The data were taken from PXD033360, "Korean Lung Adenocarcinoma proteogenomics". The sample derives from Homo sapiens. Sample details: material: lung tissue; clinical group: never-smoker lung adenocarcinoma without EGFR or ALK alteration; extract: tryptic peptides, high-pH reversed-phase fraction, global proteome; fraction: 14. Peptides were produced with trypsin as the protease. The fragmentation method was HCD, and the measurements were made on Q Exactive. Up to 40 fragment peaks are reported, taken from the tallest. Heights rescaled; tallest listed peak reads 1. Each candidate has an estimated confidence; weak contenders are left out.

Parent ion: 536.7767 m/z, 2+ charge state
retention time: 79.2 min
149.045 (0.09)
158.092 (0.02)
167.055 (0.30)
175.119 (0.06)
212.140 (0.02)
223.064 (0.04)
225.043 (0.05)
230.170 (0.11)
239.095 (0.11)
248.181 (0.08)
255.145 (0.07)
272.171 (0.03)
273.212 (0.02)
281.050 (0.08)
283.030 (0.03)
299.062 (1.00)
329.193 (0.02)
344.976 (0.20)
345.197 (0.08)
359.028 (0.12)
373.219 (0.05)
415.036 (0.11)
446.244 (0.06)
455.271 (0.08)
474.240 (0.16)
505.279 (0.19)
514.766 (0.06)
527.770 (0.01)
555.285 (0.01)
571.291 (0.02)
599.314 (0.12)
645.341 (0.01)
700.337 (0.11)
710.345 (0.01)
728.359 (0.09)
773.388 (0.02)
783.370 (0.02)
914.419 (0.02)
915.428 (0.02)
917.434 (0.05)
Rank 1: (tmt)-DEPETPR
Est. probability: 99%
Precursor error: -1.0 ppm | Matched intensity: 27% | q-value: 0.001 | Protein: Collagen alpha-1(VI) chain (COL6A1, P12109) | Location: 21-27 | Protein's organism: Homo sapiens | Cleavage: one end was not made by the enzyme | Order not shown by the fragments: none
Peak labels: 158.092 [y1-NH3], 175.119 [y1], 230.170 [tag ion], 255.145 [y2-NH3], 272.171 [y2], 345.197 [b1], 373.219 [y3], 446.244 [a2], 474.240 [b2], 527.770 [prec-H2O++], 571.291 [b3], 599.314 [y5], 700.337 [b4], 710.345 [y6-H2O], 728.359 [y6], 783.370 [b5-H2O]